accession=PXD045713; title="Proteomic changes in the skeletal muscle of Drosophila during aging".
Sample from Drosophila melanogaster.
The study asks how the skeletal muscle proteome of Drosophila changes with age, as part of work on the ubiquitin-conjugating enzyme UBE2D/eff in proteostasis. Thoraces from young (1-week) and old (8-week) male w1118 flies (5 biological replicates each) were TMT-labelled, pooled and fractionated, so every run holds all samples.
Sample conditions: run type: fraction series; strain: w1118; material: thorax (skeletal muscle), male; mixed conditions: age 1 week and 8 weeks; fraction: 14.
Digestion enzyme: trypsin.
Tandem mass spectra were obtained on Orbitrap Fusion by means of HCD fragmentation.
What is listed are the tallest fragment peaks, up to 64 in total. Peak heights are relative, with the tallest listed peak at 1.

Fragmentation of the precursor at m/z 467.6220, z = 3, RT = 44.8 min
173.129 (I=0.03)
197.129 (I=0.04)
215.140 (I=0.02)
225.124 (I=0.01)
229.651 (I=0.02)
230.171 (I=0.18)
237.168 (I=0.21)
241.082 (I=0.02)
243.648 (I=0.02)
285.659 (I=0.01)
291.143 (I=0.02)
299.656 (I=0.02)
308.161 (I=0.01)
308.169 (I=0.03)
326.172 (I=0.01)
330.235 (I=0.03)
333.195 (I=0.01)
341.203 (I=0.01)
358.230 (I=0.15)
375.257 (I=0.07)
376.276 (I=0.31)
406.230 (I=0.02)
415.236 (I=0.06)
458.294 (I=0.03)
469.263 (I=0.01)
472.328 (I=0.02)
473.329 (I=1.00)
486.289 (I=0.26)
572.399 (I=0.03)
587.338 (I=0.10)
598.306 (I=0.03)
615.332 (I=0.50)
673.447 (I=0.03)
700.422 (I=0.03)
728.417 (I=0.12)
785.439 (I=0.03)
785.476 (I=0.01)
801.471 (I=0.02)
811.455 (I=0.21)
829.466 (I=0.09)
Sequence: (tmt)-QQEITVPK(tmt) (almost certain)
Formula: C57[13C]8H111N13[15N]2O18
Calculated mass: 1399.8441 Da
Precursor error: +0.1 ppm
Explained intensity: 89%
Bond coverage: 7 of 7
Order taken from the database: none
Annotated peaks:
- internal-VP, 197.129
- internal-IT, 215.140
- whole tag, 230.171
- y2^2, 237.168
- a1, 330.235
- b1, 358.230
- y1, 376.276
- y6^2, 458.294
- b2-NH3, 469.263
- y2, 473.329
- b2, 486.289
- y3, 572.399
- a3, 587.338
- b3-NH3, 598.306
- b3, 615.332
- y4, 673.447
- a4, 700.422
- b4, 728.417
- a5, 801.471
- b5-H2O, 811.455
- b5, 829.466